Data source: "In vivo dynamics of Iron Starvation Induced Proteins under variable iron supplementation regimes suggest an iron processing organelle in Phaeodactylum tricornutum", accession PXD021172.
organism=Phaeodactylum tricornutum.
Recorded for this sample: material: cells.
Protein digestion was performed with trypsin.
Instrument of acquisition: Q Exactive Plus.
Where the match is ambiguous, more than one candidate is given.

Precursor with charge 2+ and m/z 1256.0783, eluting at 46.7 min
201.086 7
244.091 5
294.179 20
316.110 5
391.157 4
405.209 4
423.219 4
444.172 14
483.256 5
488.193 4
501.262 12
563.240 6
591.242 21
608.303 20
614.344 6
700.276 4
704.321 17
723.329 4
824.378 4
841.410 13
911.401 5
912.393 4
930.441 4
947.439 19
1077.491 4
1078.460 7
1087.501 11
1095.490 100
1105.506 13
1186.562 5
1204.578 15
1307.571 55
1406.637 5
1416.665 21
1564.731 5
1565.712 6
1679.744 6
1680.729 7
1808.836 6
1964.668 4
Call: AEDQFLKDGTVPDPSSTDNAEFK
P(correct): 99%
Close rivals: none in contention
Modified residues: none
Formula: C108H163N27O42
Species: Phaeodactylum tricornutum
Ion assignments:
201.086 7 b2
244.091 5 int DQ
294.179 20 y2
316.110 5 b3
391.157 4 int DQF
405.209 4 y3-H2O
423.219 4 y3
444.172 14 b4
483.256 5 n/a
488.193 4 int PSSTD
501.262 12 n/a
563.240 6 a5
591.242 21 b5
608.303 20 y5
614.344 6 n/a
700.276 4 n/a
704.321 17 b6
723.329 4 y6
824.378 4 y7
841.410 13 n/a
911.401 5 y8
912.393 4 n/a
930.441 4 n/a
947.439 19 b8
1077.491 4 y10-H2O
1078.460 7 y10-NH3
1087.501 11 b10-H2O
1095.490 100 y10
1105.506 13 b10
1186.562 5 b11-H2O
1204.578 15 b11
1307.571 55 y12
1406.637 5 y13
1416.665 21 b13
1564.731 5 y15
1565.712 6 n/a
1679.744 6 y16
1680.729 7 n/a
1808.836 6 n/a
1964.668 4 n/a